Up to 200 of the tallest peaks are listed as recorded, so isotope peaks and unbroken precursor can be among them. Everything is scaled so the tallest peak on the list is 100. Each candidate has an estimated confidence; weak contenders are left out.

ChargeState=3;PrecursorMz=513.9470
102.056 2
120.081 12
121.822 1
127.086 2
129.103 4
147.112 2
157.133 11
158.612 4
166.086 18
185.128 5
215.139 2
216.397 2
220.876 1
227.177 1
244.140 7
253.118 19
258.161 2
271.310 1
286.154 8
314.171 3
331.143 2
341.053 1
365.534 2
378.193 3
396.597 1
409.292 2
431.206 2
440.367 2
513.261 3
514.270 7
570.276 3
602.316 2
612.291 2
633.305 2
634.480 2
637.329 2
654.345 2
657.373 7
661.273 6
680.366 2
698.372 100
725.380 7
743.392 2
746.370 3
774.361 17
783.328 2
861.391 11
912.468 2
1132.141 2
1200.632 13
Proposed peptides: {"ALELSGTAVPPDLEK": "90%"}
Formula: C68H114N16O24
Mass error: -0.0 ppm
Intensity explained: 43%
Cleavages seen: 5 of 14
Taxon: Homo sapiens
Measured neutral mass: 1538.819 Da
Peak labels:
ion	m/z
E immonium	102.06
y1-H2O	129.10
y1	147.11
a2	157.13
b2	185.13
b3	314.17
b7-H2O	654.35
y6-H2O	680.37
y6	698.37
b8-H2O	725.38
b8	743.39

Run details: Sample species: Homo sapiens. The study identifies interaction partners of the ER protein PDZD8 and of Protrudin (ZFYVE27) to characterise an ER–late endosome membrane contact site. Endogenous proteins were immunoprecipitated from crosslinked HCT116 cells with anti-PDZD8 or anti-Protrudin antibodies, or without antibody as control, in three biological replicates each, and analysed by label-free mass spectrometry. Sample conditions: strain: HCT116; material: cells; treatment: DSP crosslinking; extract: immunoprecipitation, on-bead tryptic digest. Digestion was done with trypsin. Instrument used: Q Exactive Plus. Charge deconvolution was applied to those fragments whose charge was readable.